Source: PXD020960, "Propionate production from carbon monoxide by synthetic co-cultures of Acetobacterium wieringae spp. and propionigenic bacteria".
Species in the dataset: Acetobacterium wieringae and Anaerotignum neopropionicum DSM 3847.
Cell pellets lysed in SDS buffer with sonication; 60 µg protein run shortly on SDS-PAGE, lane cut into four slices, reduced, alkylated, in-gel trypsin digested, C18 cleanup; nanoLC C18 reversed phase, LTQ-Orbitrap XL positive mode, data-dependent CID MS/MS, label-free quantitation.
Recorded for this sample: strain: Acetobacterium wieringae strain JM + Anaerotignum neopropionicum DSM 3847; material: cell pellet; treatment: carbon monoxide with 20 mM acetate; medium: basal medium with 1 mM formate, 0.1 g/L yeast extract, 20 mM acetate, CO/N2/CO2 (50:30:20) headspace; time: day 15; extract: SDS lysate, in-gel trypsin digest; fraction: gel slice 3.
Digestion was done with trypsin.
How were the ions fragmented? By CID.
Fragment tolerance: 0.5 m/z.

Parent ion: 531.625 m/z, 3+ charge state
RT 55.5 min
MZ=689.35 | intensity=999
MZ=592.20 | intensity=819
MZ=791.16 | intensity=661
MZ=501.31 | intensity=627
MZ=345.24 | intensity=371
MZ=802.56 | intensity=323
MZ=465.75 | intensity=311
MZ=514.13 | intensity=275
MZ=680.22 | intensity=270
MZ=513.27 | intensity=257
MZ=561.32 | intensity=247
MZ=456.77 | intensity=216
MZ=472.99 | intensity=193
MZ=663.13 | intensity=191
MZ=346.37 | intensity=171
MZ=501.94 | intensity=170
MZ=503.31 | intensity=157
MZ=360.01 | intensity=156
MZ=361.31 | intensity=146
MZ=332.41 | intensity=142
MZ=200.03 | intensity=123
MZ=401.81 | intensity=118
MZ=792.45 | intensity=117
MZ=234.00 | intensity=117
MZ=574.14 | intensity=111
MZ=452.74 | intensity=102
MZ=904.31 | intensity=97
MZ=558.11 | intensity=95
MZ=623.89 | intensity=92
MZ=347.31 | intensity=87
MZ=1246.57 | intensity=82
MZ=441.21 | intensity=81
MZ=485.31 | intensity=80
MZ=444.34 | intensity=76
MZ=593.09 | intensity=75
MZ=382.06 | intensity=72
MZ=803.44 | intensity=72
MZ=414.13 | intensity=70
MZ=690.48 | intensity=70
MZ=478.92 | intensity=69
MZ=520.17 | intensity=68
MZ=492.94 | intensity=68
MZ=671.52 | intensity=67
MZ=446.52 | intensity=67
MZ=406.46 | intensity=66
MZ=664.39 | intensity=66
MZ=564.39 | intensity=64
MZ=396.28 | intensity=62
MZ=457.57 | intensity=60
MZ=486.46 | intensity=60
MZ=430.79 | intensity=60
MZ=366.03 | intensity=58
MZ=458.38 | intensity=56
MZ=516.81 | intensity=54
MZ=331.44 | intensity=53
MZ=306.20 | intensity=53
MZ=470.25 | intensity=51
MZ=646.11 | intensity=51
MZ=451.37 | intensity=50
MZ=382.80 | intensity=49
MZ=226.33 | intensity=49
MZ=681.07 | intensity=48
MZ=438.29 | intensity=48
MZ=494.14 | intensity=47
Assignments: y2 +SK = 234.00, y5 +DVL = 561.32, y6 +Q = 689.35, y6^2 = 345.24, y7 +I = 802.56, y7^2 = 401.81, y8^2 +Q = 465.75, y9^2 +A = 501.31, y10^2 +I = 558.11, b3 +YSD = 366.03, b5 +LI = 592.20, b7 +AQ = 791.16, b7^2 = 396.28, b8 +I = 904.31, b8^2 = 452.74, b9^2 +Q = 516.81, b11 +DV = 1246.57, b11^2 = 623.89, b12^2 +L = 680.22, y8-H2O^2 = 456.77, b10^2 or b5-H2O = 574.14, b5+i = 593.09, y6+i = 690.48, y7+i = 803.44
Proposed peptide: YSDLIAQIQDVLSK [very high]
PTMs: none
Calculated mass: 1591.8457 Da
Share of listed intensity explained: 61%
Backbone bonds with an ion: 9 of 13
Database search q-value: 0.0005
Organism: Anaerotignum neopropionicum
Precursor neutral mass: 1591.853 Da